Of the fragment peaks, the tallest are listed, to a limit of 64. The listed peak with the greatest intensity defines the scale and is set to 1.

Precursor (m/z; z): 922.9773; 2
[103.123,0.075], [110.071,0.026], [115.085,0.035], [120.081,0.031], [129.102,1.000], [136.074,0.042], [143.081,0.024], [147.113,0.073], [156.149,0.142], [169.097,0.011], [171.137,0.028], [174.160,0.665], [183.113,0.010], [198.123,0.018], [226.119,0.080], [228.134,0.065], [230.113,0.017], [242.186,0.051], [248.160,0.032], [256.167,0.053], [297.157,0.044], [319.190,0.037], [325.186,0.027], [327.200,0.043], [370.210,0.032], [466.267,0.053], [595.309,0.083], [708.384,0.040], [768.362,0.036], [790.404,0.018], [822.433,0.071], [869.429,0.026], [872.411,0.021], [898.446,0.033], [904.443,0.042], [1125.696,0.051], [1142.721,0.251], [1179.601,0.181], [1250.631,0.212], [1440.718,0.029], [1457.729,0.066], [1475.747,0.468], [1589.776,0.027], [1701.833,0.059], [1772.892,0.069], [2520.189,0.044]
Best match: AALNPQAGSNVNIEFATK
Reliability: 0.99
Close rivals: n/a
Formula: C80H129N23O27; Theoretical neutral mass: 1843.9428 Da; Matched intensity: 57%; Precursor neutral mass: 1843.940 Da
Interpreted peaks: 129.102 is y1-H2O | 1475.747 is y14 | 1250.631 is b13 | 1179.601 is y11 | 595.309 is b6 | 147.113 is y1 | 822.433 is y7 | 1457.729 is y14-H2O | 256.167 is b3 | 466.267 is y4 | 297.157 is int(PQA) | 327.200 is int(VNI) | 708.384 is y6 | 115.085 is a2 | 370.210 is b4 | 248.160 is y2 | 120.081 is imm(F) | 325.186 is int(LNP) | 1589.776 is y15 | 143.081 is b2

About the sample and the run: Digested with trypsin.